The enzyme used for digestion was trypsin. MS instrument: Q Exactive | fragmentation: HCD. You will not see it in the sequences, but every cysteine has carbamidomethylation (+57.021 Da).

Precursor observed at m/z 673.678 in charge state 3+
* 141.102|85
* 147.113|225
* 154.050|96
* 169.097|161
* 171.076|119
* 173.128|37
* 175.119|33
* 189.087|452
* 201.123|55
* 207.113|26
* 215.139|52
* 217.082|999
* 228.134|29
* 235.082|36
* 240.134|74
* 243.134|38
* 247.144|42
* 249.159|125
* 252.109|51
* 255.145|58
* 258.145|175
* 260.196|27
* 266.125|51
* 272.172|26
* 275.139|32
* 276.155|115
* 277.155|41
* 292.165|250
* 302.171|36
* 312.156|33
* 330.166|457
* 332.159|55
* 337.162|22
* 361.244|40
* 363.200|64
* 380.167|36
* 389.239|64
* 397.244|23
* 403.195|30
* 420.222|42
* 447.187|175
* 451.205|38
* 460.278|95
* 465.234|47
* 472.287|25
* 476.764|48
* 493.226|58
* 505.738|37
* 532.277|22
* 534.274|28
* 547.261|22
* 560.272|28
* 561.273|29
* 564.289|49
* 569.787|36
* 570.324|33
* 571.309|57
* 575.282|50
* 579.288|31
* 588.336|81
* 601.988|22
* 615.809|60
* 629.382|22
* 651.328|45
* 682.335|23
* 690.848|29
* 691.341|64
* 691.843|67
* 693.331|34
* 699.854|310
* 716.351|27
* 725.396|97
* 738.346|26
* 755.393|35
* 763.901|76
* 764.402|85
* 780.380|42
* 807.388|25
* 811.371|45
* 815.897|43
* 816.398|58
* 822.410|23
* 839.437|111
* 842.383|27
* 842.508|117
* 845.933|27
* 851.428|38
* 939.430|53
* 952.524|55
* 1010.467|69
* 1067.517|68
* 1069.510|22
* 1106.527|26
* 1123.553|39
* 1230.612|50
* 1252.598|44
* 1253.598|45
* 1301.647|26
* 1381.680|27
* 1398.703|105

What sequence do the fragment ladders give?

The neutral mass calculated from the precursor m/z 673.678 and charge 3+ is 2018.012 Da.

Start at 19.018 (water plus a proton) and follow the y series from the C-terminus:
y1 147.113: +128.095 = K
y2 276.155: +129.042 = E
y3 389.239: +113.084 = L/I
y4 460.278: +71.039 = A
y5 588.336: +128.058 = Q
y6 725.396: +137.060 = H
y7 839.437: +114.041 = N
y8 952.524: +113.087 = L/I
y10 1230.612: +278.088 = a mass that would fit D + Y, or M + M(+15.99)
y11 1301.647: +71.035 = A
y12 1398.703: +97.056 = P
Beyond the last y ion, up to the whole peptide (MH+): 620.32 = a gap of unknown composition

The b series goes from the N-terminus, and its starting value is a proton (1.007):
b2 217.082: +216.075 = a mass that would fit D + T, or E + S
b3 330.166: +113.084 = L/I
b4 493.226: +163.060 = Y

Joining the ladders at b 493.226 and y 1398.703: 128.10 = K

That gives [216.075 Da]LYKPA[278.088 Da]LNHQALEK; these steps do not settle the rest. Read L as L or I.

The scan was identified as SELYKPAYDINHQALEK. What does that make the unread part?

216.075: SE, 216.075 by calculation
278.088: YD, 278.090 by calculation
Calculated mass 2018.011 Da; observed 2018.012 Da.

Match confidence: 0.99
Assigned peaks: y1 at 147.11, y2 at 276.16, y3 at 389.24, y4 at 460.28, y5 at 588.34, y6 at 725.40, y6++ at 363.20, y7 at 839.44, y7++ at 420.22, y8 at 952.52, y8++ at 476.76, y9++ at 534.27, y10 at 1230.61, y10++ at 615.81, y11 at 1301.65, y11++ at 651.33, y12 at 1398.70, y12++ at 699.85, y13++ at 763.90, b2 at 217.08, b3 at 330.17, b4 at 493.23, b12++ at 716.35, b13++ at 780.38, b14++ at 815.90, y2-H2O at 258.15, y5-H2O at 570.32, y5-NH3 at 571.31, y7-NH3 at 822.41, y12-NH3 at 1381.68, y12-H2O++ at 690.85, y12-NH3++ at 691.34, y13-NH3++ at 755.39, b3-H2O at 312.16, b14-NH3++ at 807.39, a2 at 189.09, a3 at 302.17, a4 at 465.23, internal-PA-CO at 141.10, internal-PA at 169.10, internal-EL-CO at 215.14, internal-IN at 228.13, internal-EL at 243.13, internal-LY-CO at 249.16, internal-NH at 252.11, internal-HQ at 266.13, internal-LY at 277.16, internal-YK at 292.17, internal-PAY at 332.16, internal-HQA at 337.16, internal-NHQ at 380.17, internal-PAYD at 447.19, internal-NHQA at 451.21, internal-PAYDI at 560.27, y12-NH3++ M+1 at 691.84, y13++ M+1 at 764.40, b14++ M+1 at 816.40